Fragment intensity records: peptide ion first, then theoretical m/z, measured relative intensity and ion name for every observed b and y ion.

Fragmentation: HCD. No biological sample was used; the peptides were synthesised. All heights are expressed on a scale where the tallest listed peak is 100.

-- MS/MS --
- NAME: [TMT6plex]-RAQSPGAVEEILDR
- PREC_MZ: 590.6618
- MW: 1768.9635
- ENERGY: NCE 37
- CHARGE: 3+
                mz Relative intensity              label
          175.1190             100.00                 y1
          193.6393               5.00             b1(2+)
          229.1579               3.00             b2(2+)
          258.6606               1.00             y4(2+)
          290.1459               9.00                 y2
          293.1871               9.00             b3(2+)
          336.7032              20.00             b4(2+)
          385.2296               3.00             b5(2+)
          386.2713               2.00                 b1
          403.2299              18.01                 y3
          413.7403              25.00             b6(2+)
          449.2588              50.98             b7(2+)
          457.3084               5.00                 b2
          498.7930              31.01             b8(2+)
          516.3140              28.00                 y4
          549.7931              11.00            y10(2+)
          563.3143              50.00             b9(2+)
          627.8356              81.98            b10(2+)
          645.3566              26.00                 y5
          672.3990               6.00                 b4
          684.3777              17.00            b11(2+)
          740.9197               5.00            b12(2+)
          774.3992              38.99                 y6
          798.4332              21.00            b13(2+)
          826.4733               4.00                 b6
          873.4677              15.00                 y7
          897.5104              10.00                 b7
          944.5048               5.00                 y8
          996.5788               2.00                 b8
         1001.5262              11.00                 y9
         1098.5790              12.00                y10
         1125.6213               2.00                 b9
         1185.6110               2.00                y11
         1254.6639               3.00                b10

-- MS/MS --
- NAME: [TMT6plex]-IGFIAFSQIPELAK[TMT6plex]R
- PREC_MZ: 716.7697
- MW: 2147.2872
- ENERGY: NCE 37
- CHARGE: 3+
                mz Relative intensity              label
          175.1190              24.00                 y1
          266.6920               1.00             y2(2+)
          302.2106               3.00             y3(2+)
          343.2543              32.01                 b1
          358.7527              33.01             y4(2+)
          400.2757              11.00                 b2
          471.8003              77.98             y6(2+)
          528.3423              12.00             y7(2+)
          532.3768               3.00                 y2
          547.3442              34.01                 b3
          592.3716               7.00             y8(2+)
          603.4139               6.00                 y3
          635.8876              12.00             y9(2+)
          660.4282              43.99                 b4
          709.4219              12.00            y10(2+)
          731.4653              79.00                 b5
          744.9404              17.00            y11(2+)
          801.4825              10.00            y12(2+)
          845.5406               5.00                 y5
          875.0167               5.00            y13(2+)
          878.5338              20.00                 b6
          903.5274              25.00            y14(2+)
          942.5934             100.00                 y6
          965.5658              13.00                 b7
          987.5950               8.00            b14(2+)
         1055.6775               8.00                 y7
         1093.6244              23.00                 b8
         1183.7361               3.00                 y8
         1206.7084               8.00                 b9
         1270.7681               6.00                 y9
         1417.8364               4.00                y10
         1488.8735               3.00                y11

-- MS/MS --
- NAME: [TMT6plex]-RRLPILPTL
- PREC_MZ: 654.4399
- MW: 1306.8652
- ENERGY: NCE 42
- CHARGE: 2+
                mz Relative intensity              label
          132.1019              11.00                 y1
          233.1496              58.98                 y2
          330.2024             100.00                 y3
          376.7583              18.99             b4(2+)
          386.2713              18.99                 b1
          433.3003              58.98             b5(2+)
          443.2864              10.00                 y4
          489.8423              37.01             b6(2+)
          538.3687               9.00             b7(2+)
          542.3724              12.00                 b2
          588.8926              16.00             b8(2+)
          655.4565               6.00                 b3
          752.5093               6.00                 b4
          865.5933              13.00                 b5
          922.6084              12.00                 y8
          978.6774              10.00                 b6

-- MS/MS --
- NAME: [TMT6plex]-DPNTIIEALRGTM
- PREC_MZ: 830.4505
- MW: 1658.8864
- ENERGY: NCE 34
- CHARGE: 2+
                mz Relative intensity              label
          345.1971             100.00                 b1
          442.2499              10.00                 b2
          464.2286               3.00                 y4
          556.2928               4.00                 b3
          648.3497              18.99                 y6
          657.3405              12.00                 b4
          676.8904              17.00            b10(2+)
          705.4011               3.00            b11(2+)
          755.9250               4.00            b12(2+)
          770.4246              21.00                 b5
          777.3923               7.00                 y7
          883.5087               9.00                 b6
          890.4764              11.00                 y8
         1003.5605               7.00                 y9
         1012.5513              14.00                 b7
         1083.5884               8.00                 b8
         1104.6082               3.00                y10
         1218.6511               4.00                y11
         1315.7039              89.01                y12

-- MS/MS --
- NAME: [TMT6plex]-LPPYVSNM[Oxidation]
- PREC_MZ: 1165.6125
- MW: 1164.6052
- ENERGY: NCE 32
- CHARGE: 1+
                mz Relative intensity              label
          343.2543              72.51                 b1
          440.3070              20.00                 b2
          700.4232              25.00                 b4
          726.3127               7.50                 y6
          799.4915              25.00                 b5
          823.3655             100.00                 y7
          886.5236              10.00                 b6
         1000.5665              15.00                 b7

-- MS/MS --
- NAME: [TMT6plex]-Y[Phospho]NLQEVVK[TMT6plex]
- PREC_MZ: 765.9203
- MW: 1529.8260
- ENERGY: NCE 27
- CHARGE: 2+
                mz Relative intensity              label
          376.2757             100.00                 y1
          473.1999              22.00                 b1
          475.3441              47.00                 y2
          574.4125              40.99                 y3
          587.2428              15.00                 b2
          700.3268              23.00                 b3
          703.4551              23.00                 y4
          828.3854              26.00                 b4
          831.5137              18.99                 y5
          944.5978               8.00                 y6
          957.4280              33.01                 b5
         1056.4965              27.00                 b6
         1058.6407              10.00                 y7
         1155.5648              40.99                 b7

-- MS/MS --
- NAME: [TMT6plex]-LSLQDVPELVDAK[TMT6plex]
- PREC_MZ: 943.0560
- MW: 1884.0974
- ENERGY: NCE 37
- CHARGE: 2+
                mz Relative intensity              label
          343.2543              22.00                 b1
          376.2757              17.00                 y1
          430.2863              24.00                 b2
          447.3128              68.02                 y2
          543.3704              14.00                 b3
          562.3398              18.99                 y3
          661.4082               8.00                 y4
          671.4290              13.00                 b4
          774.4922               9.00                 y5
          786.4559             100.00                 b5
          885.5243              36.01                 b6
          903.5349               3.00                 y6
          982.5771               3.00                 b7
         1000.5876              50.98                 y7
         1099.6560              15.00                 y8
         1111.6196               7.00                 b8
         1214.6830               6.00                 y9
         1224.7037               4.00                 b9
         1323.7721               3.00                b10
         1342.7416               3.00                y10
         1438.7991               7.00                b11
         1455.8257               2.00                y11
         1509.8362               1.00                b12
         1542.8577               4.00                y12

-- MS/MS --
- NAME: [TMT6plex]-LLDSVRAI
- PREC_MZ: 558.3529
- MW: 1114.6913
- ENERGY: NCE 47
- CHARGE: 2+
                mz Relative intensity              label
          132.1019              11.00                 y1
          203.1390               9.00                 y2
          343.2543              42.99                 b1
          359.2401               9.00                 y3
          387.2294               2.00             y7(2+)
          456.3383              23.00                 b2
          457.2870               9.00             b6(2+)
          458.3085               5.00                 y4
          545.3406              66.99                 y5
          571.3653             100.00                 b3
          658.3973              68.02                 b4
          660.3675              14.00                 y6
          757.4657              10.00                 b5
          773.4516              15.00                 y7

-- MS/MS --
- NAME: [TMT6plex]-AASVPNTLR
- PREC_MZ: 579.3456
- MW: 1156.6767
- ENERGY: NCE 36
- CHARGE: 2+
                mz Relative intensity              label
          175.1190              45.00                 y1
          288.2030               6.00                 y2
          301.2073              17.00                 b1
          372.2444              13.00                 b2
          389.2507               3.00                 y3
          459.2765              47.00                 b3
          503.2936               1.00                 y4
          558.3448             100.00                 b4
          600.3464              26.00                 y5
          699.4148              12.00                 y6
          769.4406              18.99                 b6
          786.4468              16.00                 y7
          857.4839              30.00                 y8
          870.4882              17.00                 b7

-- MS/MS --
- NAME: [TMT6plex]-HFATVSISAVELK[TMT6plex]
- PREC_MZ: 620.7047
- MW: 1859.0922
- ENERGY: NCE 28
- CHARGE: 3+
                mz Relative intensity              label
          343.6948               6.52             b4(2+)
          359.2390               2.17             y4(2+)
          376.2757              89.11                 y1
          393.2290              10.87             b5(2+)
          436.7450              39.14             b6(2+)
          489.3598              73.93                 y2
          493.2870               8.70             b7(2+)
          536.8030              28.27             b8(2+)
          572.3217              15.22             b9(2+)
          585.3347               8.70                 b3
          618.4024             100.00                 y3
          621.8558              19.57            b10(2+)
          686.3823              28.27                 b4
          717.4708              52.20                 y4
          785.4507              13.05                 b5
          788.5079              19.57                 y5
          872.4828              15.22                 b6
          875.5400              23.91                 y6
          985.5668               6.52                 b7
         1072.5989               4.35                 b8
         1143.6360               4.35                 b9

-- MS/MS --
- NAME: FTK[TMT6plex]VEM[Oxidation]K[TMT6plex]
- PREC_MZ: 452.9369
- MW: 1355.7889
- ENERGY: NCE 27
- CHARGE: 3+
                mz Relative intensity              label
          249.1234              26.00                 b2
          262.1592               8.00             y2(2+)
          303.6943              22.00             b3(2+)
          326.6805              18.01             y3(2+)
          353.2285              13.00             b4(2+)
          376.2147              12.00             y4(2+)
          376.2757              85.01                 y1
          417.7498              13.00             b5(2+)
          491.2675               6.00             b6(2+)
          523.3112             100.00                 y2
          554.8436              70.02             y5(2+)
          605.3675              20.00             y6(2+)
          606.3813              85.01                 b3
          652.3537              64.99                 y3
          705.4497              18.99                 b4
          751.4221              11.00                 y4

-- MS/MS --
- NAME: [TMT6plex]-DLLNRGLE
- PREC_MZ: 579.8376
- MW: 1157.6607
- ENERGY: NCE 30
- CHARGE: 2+
                mz Relative intensity              label
          148.0604              22.00                 y1
          261.1445              12.00                 y2
          345.1971              64.99                 b1
          421.2583             100.00             b5(2+)
          449.7690              18.01             b6(2+)
          458.2812              24.00                 b2
          506.3111              68.02             b7(2+)
          588.3100               8.00                 y5
          685.4082              17.00                 b4
          701.3940              12.00                 y6
          814.4781              54.98                 y7

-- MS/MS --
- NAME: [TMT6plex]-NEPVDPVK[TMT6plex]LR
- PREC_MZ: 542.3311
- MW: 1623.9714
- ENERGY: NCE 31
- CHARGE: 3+
                mz Relative intensity              label
          175.1190               2.00                 y1
          421.2947             100.00             y5(2+)
          473.2557               5.00                 b2
          576.8687               3.00             y8(2+)
          669.3769               2.00                 b4
          725.9371               1.00             b9(2+)
          784.4039              40.99                 b5